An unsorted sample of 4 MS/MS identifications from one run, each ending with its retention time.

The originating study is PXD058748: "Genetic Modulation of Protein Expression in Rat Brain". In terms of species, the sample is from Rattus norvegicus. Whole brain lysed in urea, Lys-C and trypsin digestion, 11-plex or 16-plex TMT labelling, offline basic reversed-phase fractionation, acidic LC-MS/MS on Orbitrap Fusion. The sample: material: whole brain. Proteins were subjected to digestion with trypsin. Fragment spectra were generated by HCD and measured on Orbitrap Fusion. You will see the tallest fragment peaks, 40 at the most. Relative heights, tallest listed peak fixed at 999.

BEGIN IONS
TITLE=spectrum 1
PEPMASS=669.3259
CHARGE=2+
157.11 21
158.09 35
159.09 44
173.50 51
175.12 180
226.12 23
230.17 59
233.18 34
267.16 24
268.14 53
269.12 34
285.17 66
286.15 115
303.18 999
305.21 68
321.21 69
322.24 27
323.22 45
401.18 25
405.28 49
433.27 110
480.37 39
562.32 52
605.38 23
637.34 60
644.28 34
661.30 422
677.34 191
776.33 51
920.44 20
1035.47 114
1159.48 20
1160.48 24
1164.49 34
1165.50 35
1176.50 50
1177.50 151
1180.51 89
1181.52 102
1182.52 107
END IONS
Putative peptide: (tmtpro)-QEDWGDQR
ID confidence: 99%
Ions assigned: 157.11 = y1-H2O | 158.09 = y1-NH3 | 159.09 = imm(W) | 175.12 = y1 | 285.17 = y2-H2O | 286.15 = y2-NH3 | 303.18 = y2 | 305.21 = intact tag | 401.18 = y3-NH3 | 405.28 = a1 | 433.27 = b1 | 562.32 = b2 | 644.28 = y5-NH3 | 661.30 = y5 | 677.34 = b3 | 776.33 = y6 | 920.44 = b5 | 1035.47 = b6
tR = 16.3 min

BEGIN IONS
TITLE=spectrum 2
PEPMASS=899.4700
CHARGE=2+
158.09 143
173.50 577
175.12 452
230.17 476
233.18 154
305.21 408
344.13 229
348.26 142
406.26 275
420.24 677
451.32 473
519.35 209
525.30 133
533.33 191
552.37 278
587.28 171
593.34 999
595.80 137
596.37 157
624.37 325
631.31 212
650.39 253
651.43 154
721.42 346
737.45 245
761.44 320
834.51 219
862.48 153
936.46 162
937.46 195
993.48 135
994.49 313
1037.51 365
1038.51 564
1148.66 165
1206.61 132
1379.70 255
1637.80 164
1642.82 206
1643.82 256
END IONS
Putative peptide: (tmtpro)-DIIDTPMDFATVR
ID confidence: 99%
Ions assigned: 158.09 = y1-NH3 | 175.12 = y1 | 305.21 = intact tag | 344.13 = int. PMD | 420.24 = b1 | 533.33 = b2 | 593.34 = y5 | 761.44 = b4 | 862.48 = b5 | 936.46 = y8 | 1037.51 = y9
tR = 83.2 min

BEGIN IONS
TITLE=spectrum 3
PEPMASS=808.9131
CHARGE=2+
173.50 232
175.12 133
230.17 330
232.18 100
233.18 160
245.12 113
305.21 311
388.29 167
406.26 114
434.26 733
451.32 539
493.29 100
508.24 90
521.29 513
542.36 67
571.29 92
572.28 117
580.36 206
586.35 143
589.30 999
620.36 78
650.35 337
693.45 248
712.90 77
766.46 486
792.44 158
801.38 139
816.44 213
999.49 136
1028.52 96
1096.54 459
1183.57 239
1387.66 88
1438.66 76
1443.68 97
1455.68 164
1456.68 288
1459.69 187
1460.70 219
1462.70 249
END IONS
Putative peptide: (tmtpro)-ESPPTPDQGAASR
ID confidence: 99%
Ions assigned: 175.12 = y1 | 245.12 = y2-NH3 | 305.21 = intact tag | 406.26 = a1 | 434.26 = b1 | 493.29 = a2 | 508.24 = int. PPTPD | 521.29 = b2 | 571.29 = y6-H2O | 572.28 = y6-NH3 | 589.30 = y6 | 801.38 = y8 | 816.44 = b5 | 999.49 = y10 | 1028.52 = b7 | 1096.54 = y11 | 1183.57 = y12
tR = 14.1 min

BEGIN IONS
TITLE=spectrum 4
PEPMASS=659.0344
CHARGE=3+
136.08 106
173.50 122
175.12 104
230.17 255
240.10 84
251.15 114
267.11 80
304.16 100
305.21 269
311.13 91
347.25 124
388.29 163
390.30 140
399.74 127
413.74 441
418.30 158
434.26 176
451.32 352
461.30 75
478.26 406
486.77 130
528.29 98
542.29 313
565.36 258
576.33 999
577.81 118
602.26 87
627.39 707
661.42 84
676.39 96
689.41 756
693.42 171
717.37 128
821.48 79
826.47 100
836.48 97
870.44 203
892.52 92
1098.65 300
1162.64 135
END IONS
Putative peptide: (tmtpro)-GVDLHEQAQQNK(tmtpro)
ID confidence: 99%
Ions assigned: 251.15 = int. LH | 267.11 = int. HE | 305.21 = intact tag | 413.74 = b5 2+ | 451.32 = y1 | 461.30 = b2 | 478.26 = b6 2+ | 542.29 = b7 2+ | 565.36 = y2 | 576.33 = b3 | 577.81 = b8 2+ | 661.42 = a4 | 676.39 = y3-NH3 | 689.41 = b4 | 693.42 = y3 | 821.48 = y4 | 826.47 = b5 | 892.52 = y5
tR = 21.4 min